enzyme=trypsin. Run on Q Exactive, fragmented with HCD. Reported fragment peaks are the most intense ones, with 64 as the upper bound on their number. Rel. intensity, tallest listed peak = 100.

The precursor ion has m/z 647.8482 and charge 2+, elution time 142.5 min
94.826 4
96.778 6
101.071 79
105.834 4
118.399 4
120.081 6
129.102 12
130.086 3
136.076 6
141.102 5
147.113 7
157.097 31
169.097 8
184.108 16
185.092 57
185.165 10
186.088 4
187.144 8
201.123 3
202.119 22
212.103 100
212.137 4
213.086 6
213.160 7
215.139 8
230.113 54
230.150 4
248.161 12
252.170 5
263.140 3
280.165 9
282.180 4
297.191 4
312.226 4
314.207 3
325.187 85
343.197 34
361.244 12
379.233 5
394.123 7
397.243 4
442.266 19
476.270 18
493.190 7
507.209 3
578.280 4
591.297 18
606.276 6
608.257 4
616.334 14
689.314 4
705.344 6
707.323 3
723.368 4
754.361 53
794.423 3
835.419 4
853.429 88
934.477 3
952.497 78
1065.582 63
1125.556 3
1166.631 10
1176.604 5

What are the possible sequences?
[Carbamidomethyl]-ATLVVYDDLTK
Confidence: 0.85

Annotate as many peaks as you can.
b2-18 212.103
y7 853.429
b3-18 325.187
a1 101.071
y8 952.497
y9 1065.582
b2 230.113
y6 754.361
b3 343.197
a2 202.119
b4 442.266
y4 476.270
y5 591.297
y3 361.244
y1-18 129.102
y2 248.161
internal LV-28 185.165
y10 1166.631
internal TL-28 187.144
internal TL 215.139
internal LV 213.160
internal VYDD 493.190
internal YDD 394.123
y1 147.113
Imm-Y 136.076
y7-18 835.419
internal LVV 312.226
y2-18 230.150
y1-17 130.086
internal TLV 314.207
internal YDDL 507.209
internal VY 263.140

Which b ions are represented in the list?
b2, b3 and b4.

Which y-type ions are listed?
y1, y2, y3, y4, y5, y6, y7, y8, y9 and y10.

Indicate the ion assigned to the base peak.
At m/z 212.103 the ion is b2-18, which denotes the first 2 residues (AT), charge 1+ after loss of water.

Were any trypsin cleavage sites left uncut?
None present.